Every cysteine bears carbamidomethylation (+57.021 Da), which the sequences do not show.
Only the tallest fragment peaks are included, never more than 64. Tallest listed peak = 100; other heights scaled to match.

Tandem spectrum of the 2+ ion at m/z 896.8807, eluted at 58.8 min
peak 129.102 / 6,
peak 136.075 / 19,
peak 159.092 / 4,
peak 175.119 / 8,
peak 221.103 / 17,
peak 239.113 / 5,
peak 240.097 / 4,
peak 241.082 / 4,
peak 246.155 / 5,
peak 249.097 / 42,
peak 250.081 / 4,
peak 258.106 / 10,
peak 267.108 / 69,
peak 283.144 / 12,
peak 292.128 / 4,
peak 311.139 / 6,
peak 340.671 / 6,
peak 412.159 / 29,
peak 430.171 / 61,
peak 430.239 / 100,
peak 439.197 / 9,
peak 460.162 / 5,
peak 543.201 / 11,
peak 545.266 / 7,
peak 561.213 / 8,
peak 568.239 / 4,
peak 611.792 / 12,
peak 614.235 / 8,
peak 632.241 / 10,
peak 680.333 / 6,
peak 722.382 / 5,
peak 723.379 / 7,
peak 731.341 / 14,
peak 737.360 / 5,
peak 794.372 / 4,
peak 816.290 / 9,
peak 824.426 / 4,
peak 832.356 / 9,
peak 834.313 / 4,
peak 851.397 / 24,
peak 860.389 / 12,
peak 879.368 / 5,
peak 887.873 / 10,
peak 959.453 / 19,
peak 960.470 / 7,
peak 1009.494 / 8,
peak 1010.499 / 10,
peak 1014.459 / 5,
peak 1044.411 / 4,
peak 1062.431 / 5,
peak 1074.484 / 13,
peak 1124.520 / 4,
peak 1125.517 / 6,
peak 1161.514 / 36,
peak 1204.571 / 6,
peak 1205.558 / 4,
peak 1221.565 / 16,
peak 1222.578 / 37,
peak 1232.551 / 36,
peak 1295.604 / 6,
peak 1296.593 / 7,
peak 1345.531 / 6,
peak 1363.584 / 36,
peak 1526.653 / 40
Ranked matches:
1. EHYMASDVEWDPTGR, very strong, 99%
PTMs: none
Monoisotopic mass: 1791.7522 Da
Error: -3.0 ppm
Organism: Homo sapiens
Neutral mass: 1791.747 Da
Order taken from the database: P12-G14
Ion assignments: 136.075 = Y immonium, 159.092 = W immonium, 175.119 = y(1), 239.113 = a(2), 249.097 = b(2)-H2O, 267.108 = b(2), 412.159 = b(3)-H2O, 430.171 = b(3), 430.239 = y(4), 543.201 = b(4)-H2O, 545.266 = y(5), 561.213 = b(4), 614.235 = b(5)-H2O, 632.241 = b(5), 731.341 = y(6), 816.290 = b(7)-H2O, 832.356 = y(14)++, 834.313 = b(7), 860.389 = y(7), 887.873 = p-H2O++, 959.453 = y(8), 1044.411 = b(9)-H2O, 1074.484 = y(9), 1161.514 = y(10), 1232.551 = y(11), 1363.584 = y(12), 1526.653 = y(13)

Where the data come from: Derived from Homo sapiens. Conditions of this sample: strain: K562; treatment: none (nuclear proteome); extract: nuclear extract, FASP digest; method: label-free, SAX fractionation; fraction: SAX pH 3. For these spectra the fragmentation method was HCD.